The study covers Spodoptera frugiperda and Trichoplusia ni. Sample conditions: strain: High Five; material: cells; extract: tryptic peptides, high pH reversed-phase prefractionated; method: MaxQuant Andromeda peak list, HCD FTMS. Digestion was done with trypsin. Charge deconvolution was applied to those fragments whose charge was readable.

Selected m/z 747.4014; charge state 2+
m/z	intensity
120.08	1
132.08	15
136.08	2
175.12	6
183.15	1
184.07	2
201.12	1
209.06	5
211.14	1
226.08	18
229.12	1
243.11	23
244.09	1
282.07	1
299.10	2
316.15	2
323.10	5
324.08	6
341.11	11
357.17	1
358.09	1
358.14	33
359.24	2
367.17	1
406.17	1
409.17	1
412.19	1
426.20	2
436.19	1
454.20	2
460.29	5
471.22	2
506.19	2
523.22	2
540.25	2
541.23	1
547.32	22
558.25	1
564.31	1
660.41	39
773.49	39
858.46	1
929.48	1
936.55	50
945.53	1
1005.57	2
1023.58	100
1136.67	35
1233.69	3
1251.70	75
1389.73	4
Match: NQDLSYLISTALR, 50% or NQDLSYIISTALR, 50%
The I/L forms fit the peaks equally well.
Precursor neutral mass: 1492.788 Da
Fragment assignments (best match):
| m/z | ion |
|---|---|
| 136.08 | imm(Y) |
| 175.12 | y1 |
| 201.12 | int. LS |
| 226.08 | b2-NH3 |
| 229.12 | int. DL |
| 243.11 | b2 |
| 316.15 | int. DLS |
| 341.11 | b3-NH3 |
| 357.17 | int. QDL |
| 358.14 | b3 |
| 359.24 | y3 |
| 454.20 | b4-NH3 |
| 460.29 | y4 |
| 471.22 | b4 |
| 540.25 | b5-H2O |
| 541.23 | b5-NH3 |
| 547.32 | y5 |
| 558.25 | b5 |
| 660.41 | y6 |
| 773.49 | y7 |
| 929.48 | b8-H2O |
| 936.55 | y8 |
| 1005.57 | y9-H2O |
| 1023.58 | y9 |
| 1136.67 | y10 |
| 1233.69 | y11-H2O |
| 1251.70 | y11 |